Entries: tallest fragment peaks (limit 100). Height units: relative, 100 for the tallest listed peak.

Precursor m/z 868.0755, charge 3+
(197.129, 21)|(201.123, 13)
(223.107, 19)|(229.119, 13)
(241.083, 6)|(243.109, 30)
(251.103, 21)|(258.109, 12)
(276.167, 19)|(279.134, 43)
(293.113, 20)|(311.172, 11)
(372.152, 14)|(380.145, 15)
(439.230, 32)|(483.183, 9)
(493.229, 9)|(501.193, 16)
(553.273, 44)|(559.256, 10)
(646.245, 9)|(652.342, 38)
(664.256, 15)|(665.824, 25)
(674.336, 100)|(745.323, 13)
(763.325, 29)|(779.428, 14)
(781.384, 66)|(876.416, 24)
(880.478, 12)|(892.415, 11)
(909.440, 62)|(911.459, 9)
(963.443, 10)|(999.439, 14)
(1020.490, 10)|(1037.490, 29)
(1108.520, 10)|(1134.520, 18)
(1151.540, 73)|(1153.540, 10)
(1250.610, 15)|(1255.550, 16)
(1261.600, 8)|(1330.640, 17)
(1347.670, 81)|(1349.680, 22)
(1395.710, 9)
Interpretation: GGQEEYVLSYEPVNQQEVNYTR, secure, 99%
Mods: none
Chemical formula: C113H168N30O41
Calculated monoisotopic mass: 2601.1983 Da
Error: +2.4 ppm
Intensity explained: 85%
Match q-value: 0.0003
Source protein: Disks large homolog 1 (Dlg1, E9Q9H0)
Location: 702-723
Assignments: 197.13 internal PV, 201.12 internal LS, 223.11 internal SY-CO, 229.12 internal EV, 243.11 b3, 251.10 internal SY, 258.11 internal QE, 276.17 y2, 293.11 internal EY, 311.17 internal PVN, 372.15 b4, 380.15 internal SYE, 439.23 y3, 483.18 b5-H2O, 493.23 internal LSYE, 501.19 b5, 553.27 y4, 646.25 b6-H2O, 652.34 y5, 664.26 b6, 665.82 y11-NH3++, 674.34 y11++, 745.32 b7-H2O, 763.33 b7, 781.38 y6, 876.42 b8, 892.42 y7-NH3, 909.44 y7, 963.44 b9, 1037.49 y8, 1134.52 y9-NH3, 1151.54 y9, 1250.61 y10, 1255.55 b11, 1330.64 y11-NH3, 1347.67 y11

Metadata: The sample was taken from Mus musculus. Sample details: material: brain. Cleaved with trypsin. What were the spectra measured on? Q Exactive.